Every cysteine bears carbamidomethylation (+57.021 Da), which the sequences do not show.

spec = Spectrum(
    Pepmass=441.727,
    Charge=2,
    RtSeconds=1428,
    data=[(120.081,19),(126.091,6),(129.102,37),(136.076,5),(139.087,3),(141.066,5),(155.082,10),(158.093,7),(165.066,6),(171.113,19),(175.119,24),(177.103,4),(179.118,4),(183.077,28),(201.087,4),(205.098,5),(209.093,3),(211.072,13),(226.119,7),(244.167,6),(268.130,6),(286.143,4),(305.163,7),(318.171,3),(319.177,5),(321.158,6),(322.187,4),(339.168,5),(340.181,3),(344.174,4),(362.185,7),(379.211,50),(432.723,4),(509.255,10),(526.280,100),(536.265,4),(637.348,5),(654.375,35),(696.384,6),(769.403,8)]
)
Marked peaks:
120.08 → imm F
158.09 → y1-17
175.12 → y1
177.10 → int(FG-28)
201.09 → a2
205.10 → int(FG)
211.07 → b2-18
305.16 → y2-17
319.18 → y5-17^2+
322.19 → y2
339.17 → b3-18
362.19 → y3-17
379.21 → y3
432.72 → prec-18^2+
509.26 → y4-17
526.28 → y4
637.35 → y5-17
654.38 → y5
769.40 → y6
Ranked matches:
1) (+42.01)-ADKFGFR (prob. 90%)
Molecular formula: C41H59N11O11; Theoretical neutral mass: 881.4396 Da; Matched intensity: 64%; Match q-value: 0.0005; Species: Fusobacterium nucleatum; Observed mass: 881.439 Da

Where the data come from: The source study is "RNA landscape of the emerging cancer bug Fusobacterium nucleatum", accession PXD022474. This sample is of Fusobacterium nucleatum subsp. nucleatum ATCC 23726 origin. Sample conditions: strain: ATCC 23726. Protein cleavage by trypsin. Setup: Orbitrap Fusion, HCD.